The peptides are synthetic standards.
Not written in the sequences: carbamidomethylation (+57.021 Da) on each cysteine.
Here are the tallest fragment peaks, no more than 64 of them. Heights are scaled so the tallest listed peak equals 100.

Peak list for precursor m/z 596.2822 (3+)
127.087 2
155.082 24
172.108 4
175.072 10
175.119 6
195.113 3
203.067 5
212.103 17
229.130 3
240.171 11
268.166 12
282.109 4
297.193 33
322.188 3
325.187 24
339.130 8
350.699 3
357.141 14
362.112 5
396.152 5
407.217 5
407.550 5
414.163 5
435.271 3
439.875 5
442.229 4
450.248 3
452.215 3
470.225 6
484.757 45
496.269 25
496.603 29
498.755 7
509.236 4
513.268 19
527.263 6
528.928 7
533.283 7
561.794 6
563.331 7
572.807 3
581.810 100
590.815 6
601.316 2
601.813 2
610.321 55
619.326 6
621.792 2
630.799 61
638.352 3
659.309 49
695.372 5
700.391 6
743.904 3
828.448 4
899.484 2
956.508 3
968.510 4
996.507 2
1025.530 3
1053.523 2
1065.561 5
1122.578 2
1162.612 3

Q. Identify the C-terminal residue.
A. The residue is arginine (R).

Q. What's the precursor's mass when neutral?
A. The expression (m/z − 1.00728) × 3 evaluates to 1785.825 Da.

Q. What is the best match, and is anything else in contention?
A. {"DSPGIPPS(ph)ANAHQLFR": 0.99}

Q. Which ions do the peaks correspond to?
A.
ion	m/z
a2	175.072
y1	175.119
b2	203.067
int. PGI	268.166
b3-H2O	282.109
y2	322.188
b4-H2O	339.130
y5²⁺	350.699
b4	357.141
int. PPS(ph)	362.112
y3	435.271
a5	442.229
int. AHQL	450.248
b5-H2O	452.215
b5	470.225
y9-H3PO4²⁺	513.268
y14³⁺	528.928
y10-H3PO4²⁺	561.794
y4	563.331
y11-H3PO4²⁺	610.321
y11²⁺	659.309
y13-H3PO4²⁺	695.372
y5	700.391
y14-H3PO4²⁺	743.904
y8	956.508
y9-H3PO4	1025.530
y10-H3PO4	1122.578